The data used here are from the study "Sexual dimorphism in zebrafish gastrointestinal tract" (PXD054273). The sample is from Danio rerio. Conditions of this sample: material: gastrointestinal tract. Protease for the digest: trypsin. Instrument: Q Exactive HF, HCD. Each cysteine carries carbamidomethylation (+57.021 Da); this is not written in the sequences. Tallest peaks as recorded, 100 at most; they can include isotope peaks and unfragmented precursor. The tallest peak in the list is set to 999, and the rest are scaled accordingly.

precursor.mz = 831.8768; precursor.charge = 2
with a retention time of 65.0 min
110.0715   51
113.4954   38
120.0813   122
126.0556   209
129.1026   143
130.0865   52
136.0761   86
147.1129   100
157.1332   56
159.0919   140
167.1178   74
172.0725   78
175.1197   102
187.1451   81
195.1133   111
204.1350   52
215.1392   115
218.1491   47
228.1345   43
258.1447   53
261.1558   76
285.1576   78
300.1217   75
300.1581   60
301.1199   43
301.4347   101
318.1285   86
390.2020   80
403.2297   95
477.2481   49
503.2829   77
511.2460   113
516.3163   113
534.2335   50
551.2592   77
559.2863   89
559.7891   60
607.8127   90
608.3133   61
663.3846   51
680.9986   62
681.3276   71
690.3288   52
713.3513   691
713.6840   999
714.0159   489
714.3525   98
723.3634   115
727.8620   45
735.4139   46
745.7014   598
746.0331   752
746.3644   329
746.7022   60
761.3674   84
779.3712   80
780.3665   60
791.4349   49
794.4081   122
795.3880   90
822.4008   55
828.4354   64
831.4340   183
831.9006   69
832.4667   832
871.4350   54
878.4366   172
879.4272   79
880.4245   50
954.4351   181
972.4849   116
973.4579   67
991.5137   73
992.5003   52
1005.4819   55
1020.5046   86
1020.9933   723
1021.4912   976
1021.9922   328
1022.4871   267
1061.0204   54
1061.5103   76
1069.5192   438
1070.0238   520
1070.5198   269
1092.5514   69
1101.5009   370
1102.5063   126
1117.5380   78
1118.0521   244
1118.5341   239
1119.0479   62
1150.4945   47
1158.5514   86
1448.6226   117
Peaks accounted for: 147.1129 (y1), 204.1350 (y2), 261.1558 (y3), 390.2020 (y4), 503.2829 (y5), 723.3634 (y7), 794.4081 (y8), 954.4351 (y9), 1101.5009 (y10), 551.2592 (y10++), 1448.6226 (y13), 215.1392 (b2), 129.1026 (y1-H2O), 130.0865 (y1-NH3), 187.1451 (a2), 120.0813 (Imm-F), 136.0761 (Imm-Y), 1102.5063 (y10 iso1)
Proposed sequence: ITDTMFCAGYLEGGK
Confidence: very high, 99%
Calculated mass: 1661.7429 Da | Precursor error: -2.3 ppm | Intensity explained: 14% | Backbone bonds with an ion: 10 of 14 | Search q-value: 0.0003 | Precursor neutral mass: 1661.739 Da